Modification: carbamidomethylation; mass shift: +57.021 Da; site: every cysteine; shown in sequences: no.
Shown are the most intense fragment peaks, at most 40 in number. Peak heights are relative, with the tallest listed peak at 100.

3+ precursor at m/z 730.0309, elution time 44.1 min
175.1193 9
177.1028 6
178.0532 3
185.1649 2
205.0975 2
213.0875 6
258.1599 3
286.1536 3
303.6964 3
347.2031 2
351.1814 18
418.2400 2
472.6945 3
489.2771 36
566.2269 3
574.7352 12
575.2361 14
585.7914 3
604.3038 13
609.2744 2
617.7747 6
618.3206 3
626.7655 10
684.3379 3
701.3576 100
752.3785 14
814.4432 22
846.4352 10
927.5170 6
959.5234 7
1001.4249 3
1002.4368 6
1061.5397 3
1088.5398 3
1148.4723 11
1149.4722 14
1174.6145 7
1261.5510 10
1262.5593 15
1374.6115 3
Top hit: GFQSIHESDM(+15.99)LLLPDAATAR (prob. 0.99)
Chemical formula: C94H150N26O32S; Calculated monoisotopic mass: 2187.0630 Da; Precursor mass error: +3.6 ppm; Backbone bonds with an ion: 11 of 19; Protein match: Glutamine synthetase (RAM_06235, A0A9R0NSC7); Residues: 59-78; Protein's organism: Amycolatopsis mediterranei; Measured neutral mass: 2187.071 Da; Order not fixed by the main ion series: G1-F2, Q3-D9, T18-A19
Ions assigned: y7 at 701.3576; y5 at 489.2771; y8 at 814.4432; y7++ at 351.1814; b11 M+1 at 1262.5593; b10 M+1 at 1149.4722; b10++ M+1 at 575.2361; y6 at 604.3038; b10++ at 574.7352; b10 at 1148.4723; b11 at 1261.5510; y1 at 175.1193; int. PD at 213.0875; y9 at 927.5170; a2 at 177.1028; b9 at 1001.4249; b10-NH3++ at 566.2269; y7-NH3 at 684.3379; y3 at 347.2031; y4 at 418.2400; b2 at 205.0975

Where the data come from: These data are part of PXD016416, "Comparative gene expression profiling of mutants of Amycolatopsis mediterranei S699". Biological source: Amycolatopsis mediterranei S699. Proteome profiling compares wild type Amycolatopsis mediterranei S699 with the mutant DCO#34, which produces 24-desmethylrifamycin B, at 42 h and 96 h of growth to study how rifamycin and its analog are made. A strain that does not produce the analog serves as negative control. The sample: material: cells. The digestion used trypsin. Tandem mass spectra were obtained on Q Exactive.